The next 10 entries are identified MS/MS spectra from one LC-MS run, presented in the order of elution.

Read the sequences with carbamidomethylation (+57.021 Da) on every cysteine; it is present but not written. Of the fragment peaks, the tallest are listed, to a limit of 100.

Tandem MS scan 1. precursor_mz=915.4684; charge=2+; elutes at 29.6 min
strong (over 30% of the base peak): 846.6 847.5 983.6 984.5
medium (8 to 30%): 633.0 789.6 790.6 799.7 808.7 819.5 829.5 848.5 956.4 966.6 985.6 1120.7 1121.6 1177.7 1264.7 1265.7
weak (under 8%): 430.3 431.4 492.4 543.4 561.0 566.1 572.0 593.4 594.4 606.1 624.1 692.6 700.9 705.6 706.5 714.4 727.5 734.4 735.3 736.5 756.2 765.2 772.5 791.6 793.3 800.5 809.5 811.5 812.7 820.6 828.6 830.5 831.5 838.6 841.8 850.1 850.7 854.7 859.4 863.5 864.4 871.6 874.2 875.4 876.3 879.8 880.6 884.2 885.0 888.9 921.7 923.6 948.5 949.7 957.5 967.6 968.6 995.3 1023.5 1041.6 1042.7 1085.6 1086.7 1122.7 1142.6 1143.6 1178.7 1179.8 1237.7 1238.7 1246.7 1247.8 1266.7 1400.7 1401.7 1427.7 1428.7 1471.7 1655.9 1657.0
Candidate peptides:
#1 ITSTYSGHHGPVYALAR 99%
PTMs: none | Precursor error: +0.1 ppm | Species: Gallus gallus
Annotated peaks: 846.6 is y8, 983.6 is y9, 789.6 is y7, 808.7 is y15^2, 1177.7 is y11, 819.5 is a8 or b16-18^2, 1264.7 is y12, 1120.7 is y10, 1265.7 is y12 isotope, 829.5 is y8-17 or b8-18, 966.6 is y9-17 or b9-18, 956.4 is a9, 633.0 is y12^2, 1121.6 is y10 isotope, 799.7 is y15-18^2, 1178.7 is y11 isotope, 430.3 is y4, 593.4 is y5, 1041.6 is b10, 1655.9 is b16, 1042.7 is b10 isotope, 1023.5 is b10-18, 1657.0 is b16 isotope, 1400.7 is b13, 594.4 is y5 isotope, 772.5 is y7-17, 1246.7 is y12-18, 1471.7 is b14, 1237.7 is b12, 431.4 is y4 isotope, 1401.7 is b13 isotope, 1427.7 is y13, 1428.7 is y13 isotope, 692.6 is y6

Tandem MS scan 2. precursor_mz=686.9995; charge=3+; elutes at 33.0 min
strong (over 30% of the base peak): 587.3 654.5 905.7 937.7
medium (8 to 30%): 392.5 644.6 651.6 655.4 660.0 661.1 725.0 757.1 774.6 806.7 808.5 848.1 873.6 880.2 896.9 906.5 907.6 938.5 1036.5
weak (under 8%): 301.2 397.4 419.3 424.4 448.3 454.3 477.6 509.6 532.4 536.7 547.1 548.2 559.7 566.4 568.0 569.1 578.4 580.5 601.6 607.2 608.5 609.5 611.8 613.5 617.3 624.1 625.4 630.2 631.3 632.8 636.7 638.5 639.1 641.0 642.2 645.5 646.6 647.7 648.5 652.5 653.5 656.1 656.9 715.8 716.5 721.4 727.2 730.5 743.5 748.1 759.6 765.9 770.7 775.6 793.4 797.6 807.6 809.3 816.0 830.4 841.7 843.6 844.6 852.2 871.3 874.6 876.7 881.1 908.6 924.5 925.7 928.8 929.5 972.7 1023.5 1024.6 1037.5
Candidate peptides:
#1 GKDFVM(+15.99)TEVENGGM(+15.99)LGSKK 99%
PTMs: oxidation on M6 and oxidation on M14 | Precursor error: +0.2 ppm
Annotated peaks: 937.7 is y17^2, 587.3 is y16^3, 907.6 is y9, 880.2 is y16^2, 806.7 is y15^2, 757.1 is y14^2, 1036.5 is y10, 793.4 is y8, 908.6 is y9 isotope, 924.5 is b8, 419.3 is y4, 532.4 is y5, 1023.5 is b9, 301.2 is b3, 448.3 is b4, 1037.5 is y10 isotope

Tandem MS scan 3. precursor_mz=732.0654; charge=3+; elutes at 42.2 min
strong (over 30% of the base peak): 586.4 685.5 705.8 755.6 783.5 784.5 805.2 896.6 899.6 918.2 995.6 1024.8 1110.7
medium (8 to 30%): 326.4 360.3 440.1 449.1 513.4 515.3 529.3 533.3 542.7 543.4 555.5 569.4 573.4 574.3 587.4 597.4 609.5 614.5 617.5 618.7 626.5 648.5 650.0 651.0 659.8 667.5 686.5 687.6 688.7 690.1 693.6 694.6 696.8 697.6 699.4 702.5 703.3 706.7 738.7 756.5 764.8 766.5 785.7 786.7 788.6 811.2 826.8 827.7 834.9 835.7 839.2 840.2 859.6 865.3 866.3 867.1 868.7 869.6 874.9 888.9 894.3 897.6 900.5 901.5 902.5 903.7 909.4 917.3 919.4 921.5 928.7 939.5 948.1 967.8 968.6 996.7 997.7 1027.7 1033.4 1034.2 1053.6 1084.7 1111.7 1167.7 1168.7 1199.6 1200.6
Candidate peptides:
#1 NRSNTPILVDGKDVVPEVNK 99%
PTMs: none | Precursor error: -0.4 ppm
Annotated peaks: 586.4 is y5, 896.6 is b8, 783.5 is b7, 705.8 is b13^2, 995.6 is b9, 784.5 is y7, 1110.7 is b10, 899.6 is y8, 918.2 is b17^2, 805.2 is b15^2, 1024.8 is b19^2, 755.6 is b14^2, 685.5 is y6, 1111.7 is b10 isotope, 587.4 is y5 isotope, 897.6 is b8 isotope, 967.8 is b18^2, 996.7 is b9 isotope, 900.5 is y8 isotope, 573.4 is b5, 785.7 is y7 isotope, 1167.7 is b11, 686.5 is y6 isotope, 1199.6 is y11, 766.5 is b7-17 or y7-18, 1168.7 is b11 isotope, 650.0 is y12^2, 1084.7 is y10, 1200.6 is y11 isotope, 360.3 is y3, 648.5 is b12^2, 1027.7 is y9

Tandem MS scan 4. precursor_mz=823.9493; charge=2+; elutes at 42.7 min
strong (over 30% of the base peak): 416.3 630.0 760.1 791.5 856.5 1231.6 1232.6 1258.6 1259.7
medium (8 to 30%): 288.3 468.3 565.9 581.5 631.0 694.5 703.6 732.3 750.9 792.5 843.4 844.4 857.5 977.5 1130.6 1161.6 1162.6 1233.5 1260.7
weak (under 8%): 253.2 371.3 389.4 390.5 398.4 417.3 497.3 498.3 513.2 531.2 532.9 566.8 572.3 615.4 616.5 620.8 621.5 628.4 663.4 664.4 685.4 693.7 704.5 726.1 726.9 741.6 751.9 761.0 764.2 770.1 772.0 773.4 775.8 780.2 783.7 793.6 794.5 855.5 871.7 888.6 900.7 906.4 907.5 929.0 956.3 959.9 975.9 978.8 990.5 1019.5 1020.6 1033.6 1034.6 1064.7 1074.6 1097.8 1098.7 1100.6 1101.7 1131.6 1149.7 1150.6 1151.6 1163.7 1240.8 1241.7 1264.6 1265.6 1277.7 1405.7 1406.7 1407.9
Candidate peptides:
#1 KLFPPSADYPDLRK 99%
PTMs: none | Precursor error: +0.8 ppm | Species: Gallus gallus
Annotated peaks: 630.0 is y11^2, 1231.6 is b11, 1258.6 is y11, 760.1 is y13^2, 791.5 is y6, 416.3 is y3, 1232.6 is b11 isotope, 856.5 is b8, 1259.7 is y11 isotope, 703.6 is y12^2, 1161.6 is y10, 792.5 is y6 isotope, 857.5 is b8 isotope, 468.3 is b4-18, 1162.6 is y10 isotope, 581.5 is y10^2, 750.9 is b13^2 or y13-18^2, 694.5 is y12-18^2, 977.5 is y8, 628.4 is y5, 417.3 is y3 isotope, 906.4 is y7, 398.4 is y3-18, 1405.7 is y12, 1240.8 is y11-18, 1406.7 is y12 isotope, 1019.5 is b9, 907.5 is y7 isotope, 741.6 is b7, 888.6 is y7-18

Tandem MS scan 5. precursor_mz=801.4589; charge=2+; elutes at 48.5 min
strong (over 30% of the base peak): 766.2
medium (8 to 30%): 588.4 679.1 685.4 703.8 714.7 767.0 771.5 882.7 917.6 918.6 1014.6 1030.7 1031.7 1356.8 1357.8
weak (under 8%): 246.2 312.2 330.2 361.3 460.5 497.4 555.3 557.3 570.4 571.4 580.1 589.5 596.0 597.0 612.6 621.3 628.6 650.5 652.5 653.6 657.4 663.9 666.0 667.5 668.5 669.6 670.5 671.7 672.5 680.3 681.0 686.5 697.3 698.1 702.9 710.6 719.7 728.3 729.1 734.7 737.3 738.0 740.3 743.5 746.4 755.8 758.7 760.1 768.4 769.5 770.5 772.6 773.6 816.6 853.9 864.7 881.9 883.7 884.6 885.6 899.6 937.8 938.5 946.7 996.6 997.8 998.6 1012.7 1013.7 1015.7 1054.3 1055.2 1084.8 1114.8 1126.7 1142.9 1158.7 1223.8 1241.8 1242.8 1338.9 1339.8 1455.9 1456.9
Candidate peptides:
#1 (+42.01)-SLSNKLTLDKVDVK 99%
PTMs: acetylation on the N-terminus | Precursor error: -0.2 ppm
Annotated peaks: 1030.7 is y9, 1356.8 is b12, 679.1 is b12^2, 917.6 is y8, 588.4 is y5, 882.7 is b8-17, 1357.8 is b12 isotope, 685.4 is b6, 1014.6 is b9, 918.6 is y8 isotope, 1031.7 is y9 isotope, 1158.7 is y10, 816.6 is y7, 1241.8 is b11, 769.5 is b7-17, 883.7 is b8-17 isotope, 1012.7 is y9-18, 246.2 is y2, 1015.7 is b9 isotope, 589.5 is y5 isotope, 1339.8 is b12-17, 657.4 is a6, 768.4 is b7-18, 555.3 is b5-17, 570.4 is y5-18, 361.3 is y3, 1338.9 is b12-18, 460.5 is y4, 1223.8 is b11-18, 996.6 is b9-18, 312.2 is b3-18, 330.2 is b3, 1114.8 is a10, 1242.8 is b11 isotope

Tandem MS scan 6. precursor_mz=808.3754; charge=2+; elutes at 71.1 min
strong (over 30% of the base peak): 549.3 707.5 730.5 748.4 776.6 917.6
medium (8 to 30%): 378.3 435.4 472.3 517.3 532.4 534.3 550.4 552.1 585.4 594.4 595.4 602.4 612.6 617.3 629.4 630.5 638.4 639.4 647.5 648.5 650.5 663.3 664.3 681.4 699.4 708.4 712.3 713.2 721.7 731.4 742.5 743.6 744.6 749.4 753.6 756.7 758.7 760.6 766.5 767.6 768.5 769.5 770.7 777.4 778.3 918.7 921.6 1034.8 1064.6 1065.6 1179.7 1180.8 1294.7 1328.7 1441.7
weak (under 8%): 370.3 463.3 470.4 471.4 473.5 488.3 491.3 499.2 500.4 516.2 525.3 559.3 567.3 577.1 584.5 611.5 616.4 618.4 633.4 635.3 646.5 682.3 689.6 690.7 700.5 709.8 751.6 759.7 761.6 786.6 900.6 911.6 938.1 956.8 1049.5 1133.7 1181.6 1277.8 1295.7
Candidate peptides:
#1 SSFDDM(+15.99)LPGTNFLR 90%
#2 SSFDDM(+15.99)PLGTNFLR 5%
The peaks leave doubt about the order of one residue pair.
PTMs: oxidation on M6 | Precursor error: +0.9 ppm | Species: Gallus gallus
Annotated peaks (top candidate): 917.6 is y8, 707.5 is y6, 549.3 is y4, 918.7 is y8 isotope, 681.4 is b6-18, 699.4 is b6, 1179.7 is y10, 1294.7 is y11, 435.4 is y3, 1064.6 is y9, 650.5 is y5, 721.7 is y12^2, 532.4 is y4-17, 1441.7 is y12 or b13, 534.3 is b5-18, 708.4 is y6 isotope, 1065.6 is y9 isotope, 552.1 is b5, 550.4 is y4 isotope, 1180.8 is y10 isotope, 1328.7 is b12, 700.5 is b6 isotope, 1295.7 is y11 isotope, 633.4 is y5-17, 682.3 is b6-18 isotope, 900.6 is y8-17, 689.6 is y6-18, 786.6 is y7-18, 1049.5 is b10-18

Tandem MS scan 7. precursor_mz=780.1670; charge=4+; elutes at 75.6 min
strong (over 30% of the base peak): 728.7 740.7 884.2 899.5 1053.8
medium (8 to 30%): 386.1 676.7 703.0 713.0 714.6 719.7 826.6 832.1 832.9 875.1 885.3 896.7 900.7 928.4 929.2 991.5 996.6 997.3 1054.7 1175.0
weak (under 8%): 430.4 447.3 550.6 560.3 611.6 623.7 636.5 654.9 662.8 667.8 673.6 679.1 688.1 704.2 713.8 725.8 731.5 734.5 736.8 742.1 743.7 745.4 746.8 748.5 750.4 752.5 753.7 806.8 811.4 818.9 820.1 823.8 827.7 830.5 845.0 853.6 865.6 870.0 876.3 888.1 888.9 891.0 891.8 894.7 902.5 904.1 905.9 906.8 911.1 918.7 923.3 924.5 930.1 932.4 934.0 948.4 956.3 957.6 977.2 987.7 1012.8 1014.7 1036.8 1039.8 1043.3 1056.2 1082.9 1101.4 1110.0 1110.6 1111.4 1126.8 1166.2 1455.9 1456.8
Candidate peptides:
#1 IAVEHLDKISDSFPVDPQNIEPLIQTAK 99%
PTMs: none | Precursor error: -0.2 ppm | Species: Gallus gallus
Annotated peaks: 884.2 is b16^2, 740.7 is b20^3, 1053.8 is b19^2, 899.5 is y8, 728.7 is b13^2, 1175.0 is b21^2, 703.0 is b19^3, 826.6 is b15^2, 900.7 is y8 isotope, 996.6 is b18^2, 832.1 is y15^2, 875.1 is b16-18^2, 676.7 is y12^2, 991.5 is b27^3 or a9, 386.1 is y7^2, 896.7 is y16-18^2 or y24-18^3, 752.5 is y7-18, 1455.9 is b13, 560.3 is y5, 1456.8 is b13 isotope, 447.3 is y4

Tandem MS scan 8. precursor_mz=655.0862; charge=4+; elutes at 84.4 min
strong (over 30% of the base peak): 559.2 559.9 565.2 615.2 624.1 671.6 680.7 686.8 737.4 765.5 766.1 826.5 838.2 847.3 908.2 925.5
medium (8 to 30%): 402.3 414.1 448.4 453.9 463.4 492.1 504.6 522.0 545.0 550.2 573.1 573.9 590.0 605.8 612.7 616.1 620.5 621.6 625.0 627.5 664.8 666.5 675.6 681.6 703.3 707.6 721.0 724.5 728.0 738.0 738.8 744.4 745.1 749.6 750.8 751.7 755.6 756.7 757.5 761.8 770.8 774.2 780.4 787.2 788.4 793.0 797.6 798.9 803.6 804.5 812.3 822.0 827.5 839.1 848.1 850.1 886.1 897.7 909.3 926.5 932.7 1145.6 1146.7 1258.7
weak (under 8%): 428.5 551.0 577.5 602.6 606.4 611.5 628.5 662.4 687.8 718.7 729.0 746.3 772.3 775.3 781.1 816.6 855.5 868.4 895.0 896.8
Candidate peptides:
#1 SPEEALQAVYGLIEGKEPSNVGTTK 90%
PTMs: none | Precursor error: -4.8 ppm | Species: Gallus gallus
Annotated peaks: 847.3 is y16^2, 680.7 is y13^2, 624.1 is y12^2, 765.5 is y15^2, 908.2 is b17^2, 686.8 is b13^2, 737.4 is y14^2 or b7-18, 565.2 is y16^3, 826.5 is b8, 925.5 is b9, 627.5 is b6, 926.5 is b9 isotope, 803.6 is y8, 1145.6 is b11, 827.5 is b8 isotope, 1146.7 is b11 isotope, 804.5 is y8 isotope, 1258.7 is b12, 628.5 is b6 isotope, 896.8 is y17^2

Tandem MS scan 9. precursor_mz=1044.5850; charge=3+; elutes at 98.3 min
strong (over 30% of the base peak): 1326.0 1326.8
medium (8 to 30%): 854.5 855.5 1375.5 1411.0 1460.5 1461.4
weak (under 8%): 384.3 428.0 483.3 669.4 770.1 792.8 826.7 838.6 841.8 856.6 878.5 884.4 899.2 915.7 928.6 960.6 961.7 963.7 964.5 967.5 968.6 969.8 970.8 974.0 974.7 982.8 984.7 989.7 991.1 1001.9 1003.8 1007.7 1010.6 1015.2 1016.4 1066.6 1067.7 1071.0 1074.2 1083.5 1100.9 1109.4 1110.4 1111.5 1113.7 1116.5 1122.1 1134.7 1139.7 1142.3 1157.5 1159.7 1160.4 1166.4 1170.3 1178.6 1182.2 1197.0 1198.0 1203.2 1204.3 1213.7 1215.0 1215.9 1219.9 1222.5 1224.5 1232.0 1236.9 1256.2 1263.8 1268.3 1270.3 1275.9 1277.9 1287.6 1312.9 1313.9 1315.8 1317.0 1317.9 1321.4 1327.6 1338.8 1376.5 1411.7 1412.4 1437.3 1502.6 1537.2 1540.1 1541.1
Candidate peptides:
#1 NVVAVPDVAEAVRGTDILVFVLPHQFIGR 90%
PTMs: none | Precursor error: +1.3 ppm | Species: Gallus gallus
Annotated peaks: 854.5 is y7, 855.5 is y7 isotope, 967.5 is y8, 984.7 is y17^2, 968.6 is y8 isotope, 1213.7 is y10, 384.3 is b4, 428.0 is y7^2, 483.3 is b5

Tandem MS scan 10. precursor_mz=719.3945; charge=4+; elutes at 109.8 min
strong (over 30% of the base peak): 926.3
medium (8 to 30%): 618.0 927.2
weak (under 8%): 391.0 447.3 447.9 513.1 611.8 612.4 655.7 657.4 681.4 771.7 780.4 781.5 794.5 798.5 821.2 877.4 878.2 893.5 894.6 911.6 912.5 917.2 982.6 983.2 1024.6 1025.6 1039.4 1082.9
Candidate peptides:
#1 NHFGGVVSLIPIVLDGVKEWLSHTEK 90%
PTMs: none | Precursor error: +1.7 ppm | Species: Gallus gallus
Annotated peaks: 926.3 is y16^2, 618.0 is b12^2 or y16^3, 911.6 is b9, 821.2 is y14^2, 1024.6 is b10, 1082.9 is y19^2, 780.4 is b8-18, 771.7 is y13^2, 912.5 is b9 isotope, 1039.4 is y18^2, 982.6 is y17^2, 893.5 is b9-18, 655.7 is y17^3, 612.4 is b6, 917.2 is y16-18^2, 1025.6 is b10 isotope, 781.5 is b8-18 isotope, 894.6 is b9-18 isotope

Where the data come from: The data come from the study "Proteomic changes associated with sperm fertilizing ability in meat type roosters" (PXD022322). Biological source: Gallus gallus. Sperm protein content of fertile (fertility above 70%) and subfertile (below 40%) meat-type roosters was compared by label-free GeLC-MS/MS. The aim was to find proteins linked to sperm fertilizing ability. Conditions of this sample: material: spermatozoa. The enzyme used for digestion was trypsin. Mass spectrometer: LTQ Orbitrap Velos. Fragment masses are of low resolution, good to about 0.5 m/z.